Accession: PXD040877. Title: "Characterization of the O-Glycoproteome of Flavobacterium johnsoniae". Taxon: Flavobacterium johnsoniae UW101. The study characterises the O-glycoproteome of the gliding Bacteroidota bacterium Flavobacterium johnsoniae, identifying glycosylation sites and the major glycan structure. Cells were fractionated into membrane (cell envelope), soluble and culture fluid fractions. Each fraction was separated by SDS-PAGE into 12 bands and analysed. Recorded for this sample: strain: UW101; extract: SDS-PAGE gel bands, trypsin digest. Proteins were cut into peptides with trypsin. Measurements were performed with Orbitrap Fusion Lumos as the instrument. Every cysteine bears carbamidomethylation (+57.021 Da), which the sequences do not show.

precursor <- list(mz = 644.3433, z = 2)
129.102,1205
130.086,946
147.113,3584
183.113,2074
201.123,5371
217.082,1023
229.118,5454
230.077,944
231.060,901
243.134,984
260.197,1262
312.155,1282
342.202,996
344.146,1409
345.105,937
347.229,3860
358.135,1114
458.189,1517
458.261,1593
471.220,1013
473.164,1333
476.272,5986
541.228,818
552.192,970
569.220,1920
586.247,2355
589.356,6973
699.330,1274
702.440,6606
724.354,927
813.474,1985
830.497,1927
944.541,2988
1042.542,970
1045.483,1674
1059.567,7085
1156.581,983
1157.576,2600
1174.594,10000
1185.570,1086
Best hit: IDDNQLIESIK
Match confidence: 0.99
Lower-ranked matches: none in contention
Calculated mass: 1286.6718 Da; Source protein: DUF3857 domain-containing protein (Fjoh_1568, A5FJM6); Precursor neutral mass: 1286.672 Da; Order taken from the database: none
Peak annotations:
129.10  y1-H2O
130.09  y1-NH3
147.11  y1
201.12  a2
217.08  int(ES)
229.12  b2
230.08  int(DN)
231.06  int(DD)
243.13  int(IE)
260.20  y2
344.15  b3
345.11  int(DDN)
347.23  y3
358.14  int(DNQ)
458.19  b4
458.26  y4-H2O
471.22  int(DNQL)
473.16  int(DDNQ)
476.27  y4
569.22  b5-NH3
586.25  b5
589.36  y5
699.33  b6
702.44  y6
813.47  y7-NH3
830.50  y7
944.54  y8
1042.54  y9-NH3
1059.57  y9
1156.58  y10-H2O
1157.58  y10-NH3
1174.59  y10